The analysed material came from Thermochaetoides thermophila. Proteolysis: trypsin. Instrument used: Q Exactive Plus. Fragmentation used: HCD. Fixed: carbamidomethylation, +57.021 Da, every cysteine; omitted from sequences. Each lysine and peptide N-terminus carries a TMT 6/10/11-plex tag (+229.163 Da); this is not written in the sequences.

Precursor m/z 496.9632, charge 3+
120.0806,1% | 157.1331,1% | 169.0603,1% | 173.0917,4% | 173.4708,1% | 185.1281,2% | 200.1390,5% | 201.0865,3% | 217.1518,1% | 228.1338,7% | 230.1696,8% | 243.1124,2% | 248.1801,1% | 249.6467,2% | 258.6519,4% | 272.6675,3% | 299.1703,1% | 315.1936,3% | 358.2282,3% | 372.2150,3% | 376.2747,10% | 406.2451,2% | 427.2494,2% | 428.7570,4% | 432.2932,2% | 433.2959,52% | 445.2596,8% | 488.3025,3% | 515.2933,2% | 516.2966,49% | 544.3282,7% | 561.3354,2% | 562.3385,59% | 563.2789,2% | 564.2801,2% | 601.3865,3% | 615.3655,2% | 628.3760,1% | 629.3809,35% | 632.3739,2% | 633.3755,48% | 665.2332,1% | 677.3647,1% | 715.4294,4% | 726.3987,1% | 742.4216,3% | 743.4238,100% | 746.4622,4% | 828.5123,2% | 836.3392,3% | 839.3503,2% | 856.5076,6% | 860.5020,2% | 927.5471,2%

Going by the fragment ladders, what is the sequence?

A precursor at m/z 496.9632 with charge 3+ means a neutral mass of 1487.868 Da.

y series, read from the C-terminus, starting from water plus a proton (19.018):
y1 376.2747: +357.2569 = K(+229.16)
y2 433.2959: +57.0212 = G
y3 562.3385: +129.0426 = E
y4 633.3755: +71.0370 = A
y5 746.4622: +113.0867 = L/I
y6 860.5020: +114.0398 = N
MH+ minus the last y ion: 628.37 = a stretch of undetermined residues

b ladder, starting at 1.007 for a proton, read from the N-terminus:
b1 358.2282: +357.2209 = Q with the terminal +229.16
b2 445.2596: +87.0314 = S
b3 516.2966: +71.0370 = A
b4 629.3809: +113.0843 = L/I
b5 743.4238: +114.0429 = N
b6 856.5076: +113.0838 = L/I
b7 927.5471: +71.0395 = A
Mass difference, last b ion to MH+ minus H2O: 543.32 = a gap that fits K(+229.16) + W (order open)

We match the spectrum to QSAINIAEGK, calculated mass 1487.871 Da. Note that the steps do not separate L from I.

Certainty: 0.99
Peak identities: int AI-28 (157.1331), int AE-28 (173.0917), int AI (185.1281), int IN-28 (200.1390), int AE (201.0865), y2^2 (217.1518), int IN (228.1338), intact tag (230.1696), y3-18^2 (272.6675), int AIN (299.1703), b1 (358.2282), y1 (376.2747), b2-18 (427.2494), y2 (433.2959), b2 (445.2596), a3 (488.3025), b3 (516.2966), y3-18 (544.3282), y3 (562.3385), a4 (601.3865), y4-18 (615.3655), b4 (629.3809), y4 (633.3755), a5 (715.4294), b5-17 (726.3987), b5 (743.4238), y5 (746.4622), a6 (828.5123), b6 (856.5076), y6 (860.5020), b7 (927.5471)